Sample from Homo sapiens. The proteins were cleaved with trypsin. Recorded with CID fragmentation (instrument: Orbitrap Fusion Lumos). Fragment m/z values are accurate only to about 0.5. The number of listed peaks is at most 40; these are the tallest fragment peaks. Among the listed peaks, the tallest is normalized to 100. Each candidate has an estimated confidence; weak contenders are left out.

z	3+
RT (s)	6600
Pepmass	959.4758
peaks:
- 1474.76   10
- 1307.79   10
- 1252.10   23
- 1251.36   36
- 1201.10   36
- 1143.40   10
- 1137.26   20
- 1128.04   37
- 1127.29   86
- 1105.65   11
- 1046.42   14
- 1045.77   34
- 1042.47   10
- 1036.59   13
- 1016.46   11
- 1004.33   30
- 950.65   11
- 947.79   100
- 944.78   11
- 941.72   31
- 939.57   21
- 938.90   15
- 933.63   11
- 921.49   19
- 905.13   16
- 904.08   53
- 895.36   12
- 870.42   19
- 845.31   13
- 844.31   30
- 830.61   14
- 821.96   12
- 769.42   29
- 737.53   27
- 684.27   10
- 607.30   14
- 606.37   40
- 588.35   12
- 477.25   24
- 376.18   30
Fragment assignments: y1 +K(tmt) at 376.18, y2 +T at 477.25, y3 +Q(deam) at 606.37, y4 +Y at 769.42, y5 +T at 870.42, b4 at 684.27, b5 +C(cam) at 844.31, b7 +PT at 1042.47, b8 +T at 1143.40, b11^2 +C(cam)GI at 737.53, b13^2 +AD at 830.61, b14^2 +F at 904.08, b16^2 +LS at 1004.33, b20^2 at 1251.36, y3-H2O at 588.35, b17-H2O^2 at 1045.77, b18-H2O^2 at 1127.29, b14-H2O^2 or b14-NH3^2 at 895.36, y3+i at 607.30, b5+i at 845.31
Assignment: (tmt)-FGSYC(cam)PTTC(cam)GIADFLSTYQ(deam)TK(tmt)
Confidence in the match: 98%
Modified residues: a TMT 6/10/11-plex tag on the N-terminus, carbamidomethylation on C5, carbamidomethylation on C9, deamidation on Q19 and a TMT 6/10/11-plex tag on K21 | Elemental formula: C123[13C]8H196N26[15N]2O40S2 | Precursor error: +8.4 ppm | Matched intensity: 55% | Bond coverage: 12 of 20 | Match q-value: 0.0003 | From protein: Fibrinogen gamma chain (FGG, P02679) | Species: Homo sapiens